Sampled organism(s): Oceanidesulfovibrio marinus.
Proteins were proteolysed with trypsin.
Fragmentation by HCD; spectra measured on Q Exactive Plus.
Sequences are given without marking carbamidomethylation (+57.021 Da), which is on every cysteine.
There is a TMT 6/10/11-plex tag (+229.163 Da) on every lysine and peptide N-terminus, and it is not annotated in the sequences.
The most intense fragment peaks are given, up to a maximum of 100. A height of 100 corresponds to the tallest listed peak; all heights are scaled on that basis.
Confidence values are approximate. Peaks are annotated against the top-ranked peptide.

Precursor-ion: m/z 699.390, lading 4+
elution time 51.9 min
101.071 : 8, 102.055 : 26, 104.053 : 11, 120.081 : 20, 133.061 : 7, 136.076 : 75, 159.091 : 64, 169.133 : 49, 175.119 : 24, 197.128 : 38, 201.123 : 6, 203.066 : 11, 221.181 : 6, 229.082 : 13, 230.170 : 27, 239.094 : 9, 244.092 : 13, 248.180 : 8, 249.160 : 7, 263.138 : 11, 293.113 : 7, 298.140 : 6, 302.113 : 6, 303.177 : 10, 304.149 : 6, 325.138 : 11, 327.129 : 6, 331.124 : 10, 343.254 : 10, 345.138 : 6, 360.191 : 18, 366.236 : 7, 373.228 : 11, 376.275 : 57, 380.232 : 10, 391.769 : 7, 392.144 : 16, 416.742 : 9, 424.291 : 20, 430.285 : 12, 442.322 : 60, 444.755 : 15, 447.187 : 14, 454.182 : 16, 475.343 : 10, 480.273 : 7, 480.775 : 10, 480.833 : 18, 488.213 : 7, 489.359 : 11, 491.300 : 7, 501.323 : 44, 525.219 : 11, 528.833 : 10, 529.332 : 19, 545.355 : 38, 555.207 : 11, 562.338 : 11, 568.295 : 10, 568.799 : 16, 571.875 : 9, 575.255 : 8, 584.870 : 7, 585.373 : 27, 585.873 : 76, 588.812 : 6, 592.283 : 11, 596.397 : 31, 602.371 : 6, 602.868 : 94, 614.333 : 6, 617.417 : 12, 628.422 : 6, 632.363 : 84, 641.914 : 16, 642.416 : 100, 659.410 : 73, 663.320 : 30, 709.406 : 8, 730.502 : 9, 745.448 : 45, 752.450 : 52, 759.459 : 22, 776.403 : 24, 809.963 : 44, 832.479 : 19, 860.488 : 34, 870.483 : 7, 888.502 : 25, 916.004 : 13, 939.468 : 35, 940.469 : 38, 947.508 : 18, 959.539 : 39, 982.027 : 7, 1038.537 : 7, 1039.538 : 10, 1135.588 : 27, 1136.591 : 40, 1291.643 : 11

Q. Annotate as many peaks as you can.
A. 376.275 y1 +K | 424.291 y3^2 +NK | 480.833 y4^2 +L | 545.355 y5^2 +E | 602.868 y6^2 +D | 659.410 y7^2 +L | 752.450 y8^2 +W | 809.963 y9^2 +D | 860.488 y10^2 +T | 982.027 y12^2 +DQ | 430.285 b2 +TV | 501.323 b3 +A | 632.363 b4 +M | 745.448 b5 +L | 832.479 b6 +S | 947.508 b7 +D | 1291.643 b10 +QTD | 916.004 y11-17^2 | 327.129 DQT-18 internal | 331.124 SDQ internal | 345.138 DQT internal | 447.187 MLSD internal | 101.071 imm. Q | 102.055 imm. E | 104.053 imm. M | 159.091 imm. W | 230.170 whole tag

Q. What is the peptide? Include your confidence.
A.
* TVAMLSDQTDWLDELNKK (confidence 99%)

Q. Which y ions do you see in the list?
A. y1, y3, y4, y5, y6, y7, y8, y9, y10 and y12.

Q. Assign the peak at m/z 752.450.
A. The identity of the m/z 752.450 peak is y8^2: the last 8 residues (WLDELNKK), charge 2+.

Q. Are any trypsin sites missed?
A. 1, located after K17.

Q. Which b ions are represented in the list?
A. b2, b3, b4, b5, b6, b7 and b10.